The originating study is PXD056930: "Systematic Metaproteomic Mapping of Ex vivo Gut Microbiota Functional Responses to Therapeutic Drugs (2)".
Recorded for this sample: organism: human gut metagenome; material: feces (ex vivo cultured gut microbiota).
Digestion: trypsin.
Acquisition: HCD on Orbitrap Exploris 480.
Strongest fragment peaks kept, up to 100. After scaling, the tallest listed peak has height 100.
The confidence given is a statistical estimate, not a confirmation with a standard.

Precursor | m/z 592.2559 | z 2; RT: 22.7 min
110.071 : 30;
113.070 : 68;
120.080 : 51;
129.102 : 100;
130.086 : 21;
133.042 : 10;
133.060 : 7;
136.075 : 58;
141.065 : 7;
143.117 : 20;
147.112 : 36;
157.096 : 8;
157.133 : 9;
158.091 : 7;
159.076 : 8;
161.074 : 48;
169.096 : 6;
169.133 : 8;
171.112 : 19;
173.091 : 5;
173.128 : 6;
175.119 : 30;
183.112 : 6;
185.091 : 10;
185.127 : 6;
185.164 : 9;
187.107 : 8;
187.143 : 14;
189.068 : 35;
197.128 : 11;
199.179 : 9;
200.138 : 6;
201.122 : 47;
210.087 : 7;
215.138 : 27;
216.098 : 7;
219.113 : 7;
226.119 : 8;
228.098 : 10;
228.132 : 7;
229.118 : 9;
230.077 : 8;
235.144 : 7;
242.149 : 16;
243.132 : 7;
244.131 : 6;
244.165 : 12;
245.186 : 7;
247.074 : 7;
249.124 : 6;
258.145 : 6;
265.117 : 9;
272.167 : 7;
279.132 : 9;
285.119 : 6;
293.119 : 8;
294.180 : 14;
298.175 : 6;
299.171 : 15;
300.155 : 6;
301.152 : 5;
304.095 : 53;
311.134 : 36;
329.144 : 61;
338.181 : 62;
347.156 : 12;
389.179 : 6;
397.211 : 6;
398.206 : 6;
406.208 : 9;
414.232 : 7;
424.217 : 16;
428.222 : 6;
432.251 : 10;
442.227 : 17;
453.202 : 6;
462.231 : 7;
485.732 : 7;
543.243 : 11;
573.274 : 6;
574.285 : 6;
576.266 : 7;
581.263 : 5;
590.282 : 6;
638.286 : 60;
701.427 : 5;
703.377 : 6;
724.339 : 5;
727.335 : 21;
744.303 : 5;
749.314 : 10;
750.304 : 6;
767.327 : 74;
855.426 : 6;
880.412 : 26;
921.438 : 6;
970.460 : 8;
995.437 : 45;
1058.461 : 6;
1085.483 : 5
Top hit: GMDIEGQDYR
Posterior probability: 99%
Molecular formula: C48H74N14O19S | Calculated mass: 1182.4975 Da | Error: -0.2 ppm | Share of listed intensity explained: 34% | Backbone bonds with an ion: 7 of 9 | Neutral mass: 1182.497 Da | Specificity: one end was not made by the enzyme | Residues whose order the peaks leave open: G1-M2, Q7-D8
Fragment annotation: 136.075 immonium Y | 158.091 y1-NH3 | 161.074 a2 | 175.119 y1 | 189.068 b2 | 300.155 internal IEG | 304.095 b3 | 311.134 y5-NH3 2+ | 338.181 y2 | 581.263 y4 | 638.286 y5 | 749.314 y6-H2O | 750.304 y6-NH3 | 767.327 y6 | 880.412 y7 | 995.437 y8